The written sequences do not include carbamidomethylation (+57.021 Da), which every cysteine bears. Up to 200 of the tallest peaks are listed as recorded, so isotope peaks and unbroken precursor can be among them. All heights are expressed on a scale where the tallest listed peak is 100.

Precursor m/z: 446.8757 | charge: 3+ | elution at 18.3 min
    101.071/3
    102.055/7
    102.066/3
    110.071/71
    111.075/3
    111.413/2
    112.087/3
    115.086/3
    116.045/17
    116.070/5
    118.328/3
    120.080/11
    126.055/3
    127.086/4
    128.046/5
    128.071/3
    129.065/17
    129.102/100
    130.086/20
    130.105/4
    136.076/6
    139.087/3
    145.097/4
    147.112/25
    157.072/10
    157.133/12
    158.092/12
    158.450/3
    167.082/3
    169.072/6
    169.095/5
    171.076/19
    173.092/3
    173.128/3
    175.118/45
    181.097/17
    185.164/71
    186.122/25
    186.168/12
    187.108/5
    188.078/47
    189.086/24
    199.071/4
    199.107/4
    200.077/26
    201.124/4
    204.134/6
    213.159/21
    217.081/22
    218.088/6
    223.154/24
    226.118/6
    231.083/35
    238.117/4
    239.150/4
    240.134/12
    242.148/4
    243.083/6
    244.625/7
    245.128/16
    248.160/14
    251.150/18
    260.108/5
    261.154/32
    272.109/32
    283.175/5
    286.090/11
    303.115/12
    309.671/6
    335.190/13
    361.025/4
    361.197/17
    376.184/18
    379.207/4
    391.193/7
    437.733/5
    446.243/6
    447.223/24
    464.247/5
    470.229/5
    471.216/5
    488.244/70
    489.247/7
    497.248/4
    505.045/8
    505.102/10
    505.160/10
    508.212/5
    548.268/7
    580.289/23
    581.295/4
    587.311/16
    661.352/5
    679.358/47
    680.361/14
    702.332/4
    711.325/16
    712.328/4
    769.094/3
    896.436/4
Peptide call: TDEPGKYTADGGK (prob. 0.99)
Modified residues: none
Theoretical neutral mass: 1337.6099 Da
Matched intensity: 30%
Cleavages seen: 9 of 12
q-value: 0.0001
Protein match: Lipocalin-1 (LCN1, P31025)
Residues whose order the peaks leave open: T1-D2, G5-K6, T8-A9
Fragment ions:
102.055: immonium E
129.102: y(1)-H2O
130.086: y(1)-NH3
130.105: y(1)-H2O isotope
136.076: immonium Y
147.112: y(1)
186.122: y(2)-H2O
187.108: y(2)-NH3
189.086: a(2)
199.071: b(2)-H2O
204.134: y(2)
217.081: b(2)
261.154: y(3)
283.175: internal PGK
376.184: y(4)
464.247: internal KYTA
488.244: y(10)-H2O 2+
497.248: y(10) 2+
548.268: y(6)
711.325: y(7)
712.328: y(7) isotope
896.436: y(9)

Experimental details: Organisms in this study: Mycobacterium tuberculosis and Homo sapiens. Proteomic survey of sputum and blood plasma from people with active tuberculosis, latent tuberculosis and healthy individuals, aiming to find biomarkers that distinguish infection outcomes. Recorded for this sample: extract: FASP tryptic digest. Proteolysis was carried out with trypsin. Run on Q Exactive, fragmented with HCD.